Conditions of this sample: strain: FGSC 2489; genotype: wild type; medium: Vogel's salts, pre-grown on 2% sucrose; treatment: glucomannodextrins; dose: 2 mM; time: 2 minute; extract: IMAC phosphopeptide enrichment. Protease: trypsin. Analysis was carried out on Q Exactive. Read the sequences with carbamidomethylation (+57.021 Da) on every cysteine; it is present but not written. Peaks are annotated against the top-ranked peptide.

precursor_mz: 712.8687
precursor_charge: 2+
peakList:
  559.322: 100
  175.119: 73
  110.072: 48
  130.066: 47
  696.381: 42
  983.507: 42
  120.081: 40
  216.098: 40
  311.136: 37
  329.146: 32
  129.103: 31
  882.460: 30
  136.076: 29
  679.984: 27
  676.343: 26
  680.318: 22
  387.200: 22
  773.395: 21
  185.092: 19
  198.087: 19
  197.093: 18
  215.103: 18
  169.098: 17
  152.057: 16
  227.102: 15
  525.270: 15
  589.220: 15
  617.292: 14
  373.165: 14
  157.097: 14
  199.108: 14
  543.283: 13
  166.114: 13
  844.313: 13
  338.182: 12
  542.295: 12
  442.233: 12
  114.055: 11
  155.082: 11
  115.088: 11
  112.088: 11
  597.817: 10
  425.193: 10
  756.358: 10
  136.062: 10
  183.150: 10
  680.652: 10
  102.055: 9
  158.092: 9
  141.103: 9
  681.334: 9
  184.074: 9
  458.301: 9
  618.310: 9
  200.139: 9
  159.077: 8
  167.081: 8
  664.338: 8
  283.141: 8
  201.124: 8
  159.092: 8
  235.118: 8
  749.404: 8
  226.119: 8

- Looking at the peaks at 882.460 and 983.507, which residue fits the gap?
  The step is 101.047; threonine (T) has residue mass 101.048 and matches it.

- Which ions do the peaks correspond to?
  {"110.072": "immonium H", "112.088": "immonium R-NH3", "114.055": "b1", "157.097": "PS-CO internal", "158.092": "y1-NH3", "159.092": "immonium W", "167.081": "PS-H2O internal", "175.119": "y1", "185.092": "PS internal", "197.093": "b2-H2O", "198.087": "TN-H2O internal", "201.124": "SL internal", "215.103": "b2", "216.098": "TN internal", "235.118": "HP internal", "311.136": "b3-H2O", "329.146": "b3", "425.193": "TWH internal", "442.233": "b4", "525.270": "b5-H2O", "542.295": "y5-NH3", "543.283": "b5", "559.322": "y5", "696.381": "y6", "882.460": "y7", "983.507": "y8"}

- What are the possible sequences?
    (ac)-ATNITWHPSLSR [0.99]